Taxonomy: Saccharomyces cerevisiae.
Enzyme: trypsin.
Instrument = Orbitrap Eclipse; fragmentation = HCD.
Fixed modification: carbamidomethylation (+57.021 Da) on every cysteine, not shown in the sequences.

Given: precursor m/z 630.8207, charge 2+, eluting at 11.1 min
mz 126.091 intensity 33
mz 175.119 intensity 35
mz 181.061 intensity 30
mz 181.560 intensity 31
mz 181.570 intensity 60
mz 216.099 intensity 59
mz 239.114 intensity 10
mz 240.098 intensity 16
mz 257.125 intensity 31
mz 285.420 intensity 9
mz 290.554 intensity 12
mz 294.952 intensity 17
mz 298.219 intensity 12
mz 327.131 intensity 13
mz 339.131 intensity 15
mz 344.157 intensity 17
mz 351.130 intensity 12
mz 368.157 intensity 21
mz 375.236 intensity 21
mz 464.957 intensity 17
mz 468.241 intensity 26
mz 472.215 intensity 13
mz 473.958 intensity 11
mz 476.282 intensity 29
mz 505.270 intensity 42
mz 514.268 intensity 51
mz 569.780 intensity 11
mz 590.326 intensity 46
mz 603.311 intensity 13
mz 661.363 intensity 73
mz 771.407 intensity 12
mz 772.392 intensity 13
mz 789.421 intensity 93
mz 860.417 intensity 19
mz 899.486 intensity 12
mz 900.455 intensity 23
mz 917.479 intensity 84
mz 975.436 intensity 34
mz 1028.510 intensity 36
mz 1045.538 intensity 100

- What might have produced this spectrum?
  {"SQQQQANTSIR": "very high, 99%"}

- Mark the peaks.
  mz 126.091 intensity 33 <none>
mz 175.119 intensity 35 <y1>
mz 181.061 intensity 30 <none>
mz 181.560 intensity 31 <none>
mz 181.570 intensity 60 <none>
mz 216.099 intensity 59 <b2>
mz 239.114 intensity 10 <none>
mz 240.098 intensity 16 <none>
mz 257.125 intensity 31 <int(QQ)>
mz 285.420 intensity 9 <none>
mz 290.554 intensity 12 <none>
mz 294.952 intensity 17 <none>
mz 298.219 intensity 12 <none>
mz 327.131 intensity 13 <b3-NH3>
mz 339.131 intensity 15 <none>
mz 344.157 intensity 17 <b3>
mz 351.130 intensity 12 <none>
mz 368.157 intensity 21 <none>
mz 375.236 intensity 21 <y3>
mz 464.957 intensity 17 <none>
mz 468.241 intensity 26 <none>
mz 472.215 intensity 13 <b4>
mz 473.958 intensity 11 <none>
mz 476.282 intensity 29 <y4>
mz 505.270 intensity 42 <none>
mz 514.268 intensity 51 <y9-H2O^2>
mz 569.780 intensity 11 <none>
mz 590.326 intensity 46 <y5>
mz 603.311 intensity 13 <none>
mz 661.363 intensity 73 <y6>
mz 771.407 intensity 12 <y7-H2O>
mz 772.392 intensity 13 <y7-NH3>
mz 789.421 intensity 93 <y7>
mz 860.417 intensity 19 <none>
mz 899.486 intensity 12 <none>
mz 900.455 intensity 23 <y8-NH3>
mz 917.479 intensity 84 <y8>
mz 975.436 intensity 34 <none>
mz 1028.510 intensity 36 <y9-NH3>
mz 1045.538 intensity 100 <y9>

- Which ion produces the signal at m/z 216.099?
  The peak at m/z 216.099 comes from b2, that is, the first 2 residues (SQ), charge 1+.

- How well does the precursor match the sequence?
  The theoretical m/z is 630.8182, which gives an error of +4.0 ppm.